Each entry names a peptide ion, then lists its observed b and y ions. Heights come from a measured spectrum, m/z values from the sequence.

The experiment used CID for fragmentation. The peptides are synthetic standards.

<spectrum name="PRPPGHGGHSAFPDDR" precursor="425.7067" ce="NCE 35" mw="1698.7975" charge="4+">
<masses>175.1190 176.1106 214.7872 251.6164 252.8015 253.1477 254.1611 290.1459 298.4878 315.4789 321.6772 325.1506 327.4985 334.4860 350.1879 351.1775 351.2139 353.4932 378.6986 399.1795 400.2003 404.1852 405.1729 447.2281 448.2667 470.8936 472.7147 482.8885 490.7441 501.2254 502.2256 505.2881 509.2359 526.2626 529.7361 534.9222 598.2656 599.7969 626.7763 642.3470 648.3232 649.2940 675.3027 699.3685 705.8367 720.3311 723.8291 756.3900 763.3502 807.3632 980.4809 1001.4435</masses>
<heights>11 1 1 48 2 2 4 53 5 1 38 32 26 1 2 69 69 1 3 6 64 3 15 22 3 66 4 5 9 2 100 5 15 98 7 2 1 67 1 1 1 32 1 1 1 2 1 1 1 1 1 1</heights>
<assignment>"y1" "b3^2" "b6^3" "y4^2" "b8^3" "b5^2" "b2" "y2" "b9^3" "y8^3" "b6^2" "y5^2" "b10^3" "y9^3" "b7^2" "b11^3" "b3" "y10^3" "b8^2" "y11^3" "b12^3" "y7^2" "y3" "b9^2" "b4" "b14^3" "y8^2" "y14^3" "b10^2" "y9^2" "y4" "b5" "b15^3" "b11^2" "y10^2" "y15^3" "y11^2" "b12^2" "y12^2" "b6" "b13^2" "y5" "y13^2" "b7" "b14^2" "y6" "y14^2" "b8" "b15^2" "y7" "b10" "y9"</assignment>
</spectrum>

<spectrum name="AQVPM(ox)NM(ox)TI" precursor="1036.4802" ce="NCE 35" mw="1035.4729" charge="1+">
<masses>380.1850 396.2242 494.2279 543.2595 641.2633 657.3025 738.3161 804.3379 837.3845 905.3856 965.4431</masses>
<heights>1 1 1 1 1 2 100 4 13 7 1</heights>
<assignment>"y3" "b4" "y4" "b5" "y5" "b6" "y6" "b7" "y7" "b8" "y8"</assignment>
</spectrum>

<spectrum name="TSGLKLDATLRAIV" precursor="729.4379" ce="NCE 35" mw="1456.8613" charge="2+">
<masses>231.1703 246.1084 302.2074 358.2029 359.1925 372.2423 444.2453 458.3085 486.2979 487.2875 500.7873 550.3453 571.3926 578.8379 600.3715 606.8873 614.3564 635.3981 670.8984 672.4403 678.9141 715.3985 743.4774 786.4356 858.5043 887.4833 971.5884 1000.5673 1099.6833 1156.6685 1212.7675 1227.7056 1269.7889 1340.7897</masses>
<heights>1 4 1 1 5 1 1 5 1 4 1 7 5 15 16 20 27 24 100 11 5 12 20 3 32 1 43 3 10 1 8 2 2 1</heights>
<assignment>"y2" "b3" "y3" "b7^2" "b4" "y7^2" "b9^2" "y4" "y9^2" "b5" "b10^2" "y10^2" "y5" "b11^2" "b6" "y11^2" "b12^2" "y12^2" "b13^2" "y6" "y13^2" "b7" "y7" "b8" "y8" "b9" "y9" "b10" "y10" "b11" "y11" "b12" "y12" "b13"</assignment>
</spectrum>

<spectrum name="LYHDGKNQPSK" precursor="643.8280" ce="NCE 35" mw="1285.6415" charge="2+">
<masses>234.1448 331.1976 414.2136 414.7036 437.2249 505.7543 527.2593 529.2405 570.7753 573.2991 586.2620 758.4155 873.4424 956.4584 1010.5014 1140.5432 1173.5647</masses>
<heights>2 10 10 10 5 100 6 20 7 10 5 30 23 25 14 4 1</heights>
<assignment>"y2" "y3" "b3" "b7^2" "y8^2" "y9^2" "b9^2" "b4" "b10^2" "y5" "b5" "y7" "y8" "b8" "y9" "b10" "y10"</assignment>
</spectrum>

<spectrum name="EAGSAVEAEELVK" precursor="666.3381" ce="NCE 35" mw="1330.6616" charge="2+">
<masses>201.0870 246.1812 258.1085 344.6974 345.1405 359.2653 409.2187 416.1776 458.7529 488.3079 494.2715 515.2460 537.7875 566.2982 601.8168 617.3505 644.2886 688.3876 715.3257 817.4302 844.3683 916.4986 973.4109 987.5357 1074.5677 1086.4950 1131.5892 1185.5634 1202.6263</masses>
<heights>1 3 1 1 1 4 1 5 1 12 1 9 1 4 1 16 5 37 2 100 2 52 2 21 3 2 9 8 1</heights>
<assignment>"b2" "y2" "b3" "y6^2" "b4" "y3" "y7^2" "b5" "y8^2" "y4" "y9^2" "b6" "y10^2" "y11^2" "y12^2" "y5" "b7" "y6" "b8" "y7" "b9" "y8" "b10" "y9" "y10" "b11" "y11" "b12" "y12"</assignment>
</spectrum>

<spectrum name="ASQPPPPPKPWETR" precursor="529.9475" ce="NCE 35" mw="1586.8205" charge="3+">
<masses>159.0764 175.1190 203.1082 276.1666 287.1350 296.1479 344.6743 384.1878 405.2092 450.7505 457.2481 481.2405 505.7745 554.3009 578.2933 591.2885 592.3166 602.8273 651.3537 656.8379 675.3461 688.3413 707.3617 715.3830 758.8990 772.3988 816.4363 900.4938 913.4890 1010.5418 1107.5946 1204.6473</masses>
<heights>1 1 1 1 6 1 1 2 1 1 2 1 2 5 1 1 1 7 100 1 1 1 5 3 1 1 1 1 1 1 1 1</heights>
<assignment>"b2" "y1" "y3^2" "y2" "b3" "y4^2" "y5^2" "b4" "y3" "b9^2" "y7^2" "b5" "y8^2" "y9^2" "b6" "y4" "b11^2" "y10^2" "y11^2" "b12^2" "b7" "y5" "b13^2" "y12^2" "y13^2" "b8" "y6" "b9" "y7" "y8" "y9" "y10"</assignment>
</spectrum>

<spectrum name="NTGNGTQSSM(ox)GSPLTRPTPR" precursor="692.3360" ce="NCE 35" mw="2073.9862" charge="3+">
<masses>216.0979 272.1717 273.1194 313.6903 364.2141 373.2194 387.1623 420.7561 444.1837 469.2825 470.2722 512.7985 541.3093 545.2314 614.8270 626.3733 658.3430 701.8590 727.4210 760.3220 816.4121 840.5050 851.8943 902.4182 937.5578 950.9445 980.9789 1024.5898 1051.4109 1081.6113 1138.4430</masses>
<heights>17 2 5 1 4 1 12 3 4 35 9 11 19 8 41 8 50 96 1 2 56 3 2 100 1 1 11 1 1 1 1</heights>
<assignment>"b2" "y2" "b3" "y5^2" "y6^2" "y3" "b4" "y7^2" "b5" "y8^2" "y4" "y9^2" "y10^2" "b6" "y11^2" "y5" "y12^2" "y13^2" "y6" "b8" "y15^2" "y7" "b17^2" "b18^2" "y8" "b19^2" "y19^2" "y9" "b11" "y10" "b12"</assignment>
</spectrum>

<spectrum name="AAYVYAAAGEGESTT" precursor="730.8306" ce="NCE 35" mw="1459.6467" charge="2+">
<masses>221.1132 306.1448 308.1452 405.2133 437.1878 494.2093 568.2766 623.2519 639.3137 680.2733 710.3508 751.3104 781.3879 822.3476 838.4094 893.3847 967.4520 1024.4734 1056.4480 1153.5160 1155.5165 1240.5481 1318.5797 1341.5957</masses>
<heights>2 11 6 26 3 15 31 18 88 100 92 78 90 52 13 36 32 5 48 25 11 7 1 6</heights>
<assignment>"y2" "b3" "y3" "b4" "y4" "y5" "b5" "y6" "b6" "y7" "b7" "y8" "b8" "y9" "b9" "y10" "b10" "b11" "y11" "b12" "y12" "b13" "y13" "b14"</assignment>
</spectrum>

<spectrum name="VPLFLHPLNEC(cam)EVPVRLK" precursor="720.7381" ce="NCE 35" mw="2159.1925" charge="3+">
<masses>208.6526 258.1868 260.1969 306.7132 310.2125 354.2156 356.2474 416.2980 457.2809 459.2840 515.3664 516.3055 565.3054 570.3650 580.8268 612.4191 622.3268 707.4239 711.4875 725.3634 727.3952 774.8976 804.4767 823.4240 840.5302 852.4667 872.9582 917.5607 926.0009 951.0087 982.5430 1000.5608 1007.5508 1031.0693 1031.6036 1129.6034 1160.6462 1243.6464 1320.6769 1356.7303 1449.7195 1453.7832 1548.7880 1850.9945</masses>
<heights>1 1 1 3 3 1 4 4 5 3 2 2 4 6 4 48 10 23 100 8 10 10 5 3 8 26 6 5 42 10 42 6 17 6 15 2 4 2 1 2 2 1 1 1</heights>
<assignment>"y3^2" "y4^2" "y2" "y5^2" "b3" "b6^2" "y6^2" "y3" "b4" "b8^2" "y4" "b9^2" "y9^2" "b5" "b10^2" "y5" "y10^2" "b6" "y6" "b12^2" "y12^2" "b13^2" "b7" "b14^2" "y7" "y14^2" "b15^2" "b8" "y15^2" "b16^2" "y16^2" "y8" "b17^2" "y17^2" "b9" "y9" "b10" "y10" "b11" "y11" "b12" "y12" "b13" "y15"</assignment>
</spectrum>